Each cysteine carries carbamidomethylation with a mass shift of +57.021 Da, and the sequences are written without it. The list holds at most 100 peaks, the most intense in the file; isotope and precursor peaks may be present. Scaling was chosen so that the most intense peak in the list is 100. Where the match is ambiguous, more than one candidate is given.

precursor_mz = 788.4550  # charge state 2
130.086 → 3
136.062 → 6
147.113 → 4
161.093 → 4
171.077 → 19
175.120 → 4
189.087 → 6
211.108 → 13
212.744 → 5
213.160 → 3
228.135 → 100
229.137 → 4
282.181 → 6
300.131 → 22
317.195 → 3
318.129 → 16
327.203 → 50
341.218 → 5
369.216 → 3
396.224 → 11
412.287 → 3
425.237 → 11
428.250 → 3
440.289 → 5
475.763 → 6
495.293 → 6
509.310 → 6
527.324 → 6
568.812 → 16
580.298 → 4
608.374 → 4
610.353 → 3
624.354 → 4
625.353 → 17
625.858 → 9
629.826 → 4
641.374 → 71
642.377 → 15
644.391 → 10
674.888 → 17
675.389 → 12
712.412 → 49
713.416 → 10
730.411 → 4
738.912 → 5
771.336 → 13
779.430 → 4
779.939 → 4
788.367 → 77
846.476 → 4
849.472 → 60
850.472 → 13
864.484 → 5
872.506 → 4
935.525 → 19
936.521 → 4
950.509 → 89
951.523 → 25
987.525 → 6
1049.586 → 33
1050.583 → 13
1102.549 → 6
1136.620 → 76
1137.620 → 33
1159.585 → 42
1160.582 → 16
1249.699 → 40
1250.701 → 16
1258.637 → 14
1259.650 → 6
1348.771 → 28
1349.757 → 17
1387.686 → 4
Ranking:
1. VQVLSVTHAPQVAAR [99%]
Modified residues: none
Calculated mass: 1574.8893 Da
Share of listed intensity explained: 71%
Bond coverage: 11 of 14
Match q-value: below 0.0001
Order not fixed by the main ion series: P10-V12
Ion assignments:
y1 175.120
b2-NH3 211.108
int. VL 213.160
b2 228.135
b2 13C 229.137
y3 317.195
b3 327.203
int. QVL 341.218
int. APQV 396.224
y8++ 425.237
int. QVLS 428.250
b4 440.289
y9++ 475.763
b5-H2O 509.310
b5 527.324
y11++ 568.812
b6-H2O 608.374
y6-NH3 624.354
y12++ 625.353
y12++ 13C 625.858
y6 641.374
y6 13C 642.377
y13++ 674.888
y13++ 13C 675.389
y7 712.412
y7 13C 713.416
y14-NH3++ 730.411
y14++ 738.912
b8-H2O 846.476
y8 849.472
y8 13C 850.472
b8 864.484
b9 935.525
b9 13C 936.521
y9 950.509
y10 1049.586
y10 13C 1050.583
y11 1136.620
y11 13C 1137.620
y12 1249.699
y12 13C 1250.701
y13 1348.771
Probable co-eluting peptide: STEVGDDIDRPLMK (2+, m/z 788.39): y1 147.113, b2 189.087, b3 318.129, y5 644.391, y7 872.506, y8 987.525, y10 1159.585, y12 1387.686

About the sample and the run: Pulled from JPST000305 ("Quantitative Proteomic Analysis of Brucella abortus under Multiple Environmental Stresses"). Derived from Brucella abortus. Conditions of this sample: strain: 104-M; material: cells. The digestion used trypsin. The spectra were recorded on Q Exactive.